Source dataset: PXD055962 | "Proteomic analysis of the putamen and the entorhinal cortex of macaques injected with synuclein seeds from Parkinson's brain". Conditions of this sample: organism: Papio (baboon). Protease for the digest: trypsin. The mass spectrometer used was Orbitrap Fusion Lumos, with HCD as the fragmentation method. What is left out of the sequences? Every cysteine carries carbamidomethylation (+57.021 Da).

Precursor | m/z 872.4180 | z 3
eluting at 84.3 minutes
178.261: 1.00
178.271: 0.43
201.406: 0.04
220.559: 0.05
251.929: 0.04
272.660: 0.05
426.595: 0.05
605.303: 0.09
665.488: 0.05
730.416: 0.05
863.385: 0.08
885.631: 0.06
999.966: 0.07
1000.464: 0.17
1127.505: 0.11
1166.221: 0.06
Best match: SLPFATPPGPTQFFYTEEPEGFR - 0.60
Observed mass: 2614.232 Da
What each peak is: 605.303 y5, 863.385 y7, 1127.505 y9, 999.966 y17(2+)